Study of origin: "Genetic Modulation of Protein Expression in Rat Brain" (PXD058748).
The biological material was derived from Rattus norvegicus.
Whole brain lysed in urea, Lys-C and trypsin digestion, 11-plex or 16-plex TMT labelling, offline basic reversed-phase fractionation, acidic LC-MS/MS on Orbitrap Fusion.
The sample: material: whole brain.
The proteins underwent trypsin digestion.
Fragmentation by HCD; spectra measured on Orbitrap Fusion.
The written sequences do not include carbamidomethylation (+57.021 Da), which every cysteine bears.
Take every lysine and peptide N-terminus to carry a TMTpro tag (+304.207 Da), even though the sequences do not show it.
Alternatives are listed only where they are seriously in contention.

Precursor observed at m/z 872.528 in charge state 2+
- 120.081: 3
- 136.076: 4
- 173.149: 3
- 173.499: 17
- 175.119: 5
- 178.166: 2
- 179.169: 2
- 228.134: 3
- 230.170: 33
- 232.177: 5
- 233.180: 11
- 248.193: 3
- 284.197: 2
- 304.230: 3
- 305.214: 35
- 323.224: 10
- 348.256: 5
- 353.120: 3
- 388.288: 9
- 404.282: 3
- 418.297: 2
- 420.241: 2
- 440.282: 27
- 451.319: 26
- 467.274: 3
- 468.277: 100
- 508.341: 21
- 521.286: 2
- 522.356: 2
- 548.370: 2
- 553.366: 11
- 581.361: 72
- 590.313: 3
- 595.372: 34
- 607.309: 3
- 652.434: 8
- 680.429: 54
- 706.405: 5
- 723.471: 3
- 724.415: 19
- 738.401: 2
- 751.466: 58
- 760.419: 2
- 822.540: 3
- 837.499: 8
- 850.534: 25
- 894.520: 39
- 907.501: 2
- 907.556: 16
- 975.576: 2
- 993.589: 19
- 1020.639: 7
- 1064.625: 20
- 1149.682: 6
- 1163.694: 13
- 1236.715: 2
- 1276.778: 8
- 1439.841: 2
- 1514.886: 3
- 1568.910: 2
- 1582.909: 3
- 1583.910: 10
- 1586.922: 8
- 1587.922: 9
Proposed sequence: YIVAVGLESGK (prob. 99%)
Modifications: only the fixed ones; Chemical formula: C68[13C]14H136N14[15N]4O22; Intensity explained: 78%; Cleavages seen: 10 of 10; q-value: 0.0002; Species: Rattus norvegicus; Residues the ladder does not order: none
Identified fragments: 136.076 (Imm-Y) | 228.134 (internal AVG) | 284.197 (internal IVA) | 305.214 (cleaved tag) | 440.282 (a1) | 451.319 (y1) | 468.277 (b1) | 508.341 (y2) | 553.366 (a2) | 581.361 (b2) | 595.372 (y3) | 652.434 (a3) | 680.429 (b3) | 706.405 (y4-H2O) | 723.471 (a4) | 724.415 (y4) | 751.466 (b4) | 822.540 (a5) | 837.499 (y5) | 850.534 (b5) | 894.520 (y6) | 907.556 (b6) | 975.576 (y7-H2O) | 993.589 (y7) | 1020.639 (b7) | 1064.625 (y8) | 1149.682 (b8) | 1163.694 (y9) | 1236.715 (b9) | 1276.778 (y10)